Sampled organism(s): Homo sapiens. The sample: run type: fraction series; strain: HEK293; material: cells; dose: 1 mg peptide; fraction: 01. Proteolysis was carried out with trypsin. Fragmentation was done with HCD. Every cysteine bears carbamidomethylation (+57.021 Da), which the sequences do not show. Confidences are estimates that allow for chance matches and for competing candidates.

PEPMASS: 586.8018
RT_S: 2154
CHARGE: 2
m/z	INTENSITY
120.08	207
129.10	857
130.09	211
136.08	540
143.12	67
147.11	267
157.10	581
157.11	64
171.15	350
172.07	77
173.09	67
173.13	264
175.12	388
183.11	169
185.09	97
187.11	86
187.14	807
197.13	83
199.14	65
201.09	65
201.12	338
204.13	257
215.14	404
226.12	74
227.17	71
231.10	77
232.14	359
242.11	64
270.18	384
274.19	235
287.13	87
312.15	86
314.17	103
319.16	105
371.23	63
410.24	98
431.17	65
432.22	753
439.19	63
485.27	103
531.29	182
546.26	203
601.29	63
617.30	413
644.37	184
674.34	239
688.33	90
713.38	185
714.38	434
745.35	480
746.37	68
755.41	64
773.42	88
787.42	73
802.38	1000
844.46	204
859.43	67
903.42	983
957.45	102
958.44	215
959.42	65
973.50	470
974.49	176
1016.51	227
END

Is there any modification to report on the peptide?
Yes, it is modified: carbamylation on the N-terminus.

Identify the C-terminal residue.
Arginine (R).

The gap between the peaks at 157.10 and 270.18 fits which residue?
Gap of 113.08 observed, consistent with residue mass 113.08 for leucine or isoleucine (L/I).

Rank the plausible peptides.
(carb)-IITGGAAAQDGR
Confidence in the match: 0.99

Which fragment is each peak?
a1 = 129.10, b1 = 157.10, y1-18 = 157.11, y1 = 175.12, internal IT-28 = 187.14, internal IT-18 = 197.13, internal IT = 215.14, y2 = 232.14, b2 = 270.18, internal TGGA = 287.13, b3 = 371.23, b4-18 = 410.24, b5 = 485.27, y5 = 546.26, y6 = 617.30, y7 = 688.33, y8 = 745.35, y9 = 802.38, y10 = 903.42, y11 = 1016.51